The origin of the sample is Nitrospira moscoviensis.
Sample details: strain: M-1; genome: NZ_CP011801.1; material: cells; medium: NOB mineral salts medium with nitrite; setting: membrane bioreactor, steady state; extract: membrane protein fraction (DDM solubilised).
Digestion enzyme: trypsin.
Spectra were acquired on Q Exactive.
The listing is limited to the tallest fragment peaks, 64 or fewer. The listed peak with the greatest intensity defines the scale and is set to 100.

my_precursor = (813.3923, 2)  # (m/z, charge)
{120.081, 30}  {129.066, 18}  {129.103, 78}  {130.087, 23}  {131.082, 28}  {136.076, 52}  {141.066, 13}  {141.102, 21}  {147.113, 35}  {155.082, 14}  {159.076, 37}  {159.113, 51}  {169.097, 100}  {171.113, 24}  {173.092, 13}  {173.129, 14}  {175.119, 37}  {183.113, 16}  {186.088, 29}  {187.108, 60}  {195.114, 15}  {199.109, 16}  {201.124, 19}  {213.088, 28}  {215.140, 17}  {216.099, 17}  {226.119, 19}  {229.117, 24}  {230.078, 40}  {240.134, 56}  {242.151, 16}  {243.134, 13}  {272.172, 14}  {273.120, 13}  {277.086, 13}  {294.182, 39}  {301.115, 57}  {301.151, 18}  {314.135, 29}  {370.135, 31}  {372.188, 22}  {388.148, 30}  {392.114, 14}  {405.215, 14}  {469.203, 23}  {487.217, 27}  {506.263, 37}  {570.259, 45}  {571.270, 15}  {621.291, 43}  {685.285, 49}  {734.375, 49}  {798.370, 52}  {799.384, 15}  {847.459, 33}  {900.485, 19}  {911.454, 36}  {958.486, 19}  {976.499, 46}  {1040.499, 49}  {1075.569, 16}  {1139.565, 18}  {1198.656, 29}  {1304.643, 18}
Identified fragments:
- 120.081: F immonium
- 129.103: y(1)-H2O
- 130.087: y(1)-NH3
- 147.113: y(1)
- 159.113: a(2)
- 169.097: b(2)-H2O
- 186.088: int AGG
- 187.108: b(2)
- 216.099: int SAG
- 230.078: int GGD
- 240.134: b(3)-H2O
- 273.120: int SAGG
- 294.182: y(2)
- 301.115: int AGGD
- 372.188: b(5)
- 392.114: int DM(ox)E
- 405.215: y(3)-H2O
- 469.203: b(6)-H2O
- 487.217: b(6)
- 506.263: y(4)-CH4SO
- 570.259: y(4)
- 621.291: y(5)-CH4SO
- 685.285: y(5)
- 734.375: y(6)-CH4SO
- 798.370: y(6)
- 847.459: y(7)-CH4SO
- 911.454: y(7)
- 976.499: y(8)-CH4SO
- 1040.499: y(8)
- 1075.569: y(9)-CH4SO
- 1139.565: y(9)
- 1304.643: y(12)-CH4SO
Match: VSAGGDVEIIDM(ox)EFK (near certain, 99%)
PTMs: oxidation on M12; Mass error: +2.8 ppm; Share of listed intensity explained: 64%; Protein's organism: Nitrospira moscoviensis; Residues the ladder does not order: V1-S2, A3-G5, M12-E13